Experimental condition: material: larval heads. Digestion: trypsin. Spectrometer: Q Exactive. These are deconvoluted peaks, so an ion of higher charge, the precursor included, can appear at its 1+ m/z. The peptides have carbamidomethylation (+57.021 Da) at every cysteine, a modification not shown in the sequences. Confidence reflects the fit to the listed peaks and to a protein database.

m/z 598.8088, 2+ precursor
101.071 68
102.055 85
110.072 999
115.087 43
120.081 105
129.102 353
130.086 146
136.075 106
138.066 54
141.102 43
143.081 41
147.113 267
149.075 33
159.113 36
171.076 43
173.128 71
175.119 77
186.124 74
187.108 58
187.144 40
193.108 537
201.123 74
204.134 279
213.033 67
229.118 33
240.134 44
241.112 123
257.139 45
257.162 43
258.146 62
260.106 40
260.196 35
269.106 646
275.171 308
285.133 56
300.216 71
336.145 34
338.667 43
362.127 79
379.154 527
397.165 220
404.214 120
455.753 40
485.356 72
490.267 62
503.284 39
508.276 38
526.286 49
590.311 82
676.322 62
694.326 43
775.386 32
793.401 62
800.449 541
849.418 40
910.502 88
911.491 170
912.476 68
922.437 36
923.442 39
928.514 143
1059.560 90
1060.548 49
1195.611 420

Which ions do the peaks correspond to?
{"147.113": "y1 +K", "204.134": "y2 +G", "275.171": "y3 +A", "404.214": "y4 +E", "503.284": "y5 +V", "590.311": "y6 +S", "800.449": "y8 +PL", "928.514": "y9 +Q", "1059.560": "y10 +M", "269.106": "b2 +HM", "397.165": "b3 +Q", "694.326": "b6 +PLS", "793.401": "b7 +V", "922.437": "b8 +E", "129.102": "y1-H2O", "130.086": "y1-NH3", "186.124": "y2-H2O", "187.108": "y2-NH3", "257.162": "y3-H2O", "258.146": "y3-NH3", "910.502": "y9-H2O", "911.491": "y9-NH3", "455.753": "y9-H2O^2", "379.154": "b3-H2O", "676.322": "b6-H2O", "338.667": "b6-H2O^2", "775.386": "b7-H2O", "241.112": "a2", "173.128": "int. LS-CO", "201.123": "int. LS", "229.118": "int. VE", "260.106": "int. MQ", "526.286": "int. PLSVE", "101.071": "imm(Q)", "102.055": "imm(E)", "110.072": "imm(H)", "923.442": "b8 M+1"}

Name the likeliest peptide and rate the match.
HMQPLSVEAGK (very strong)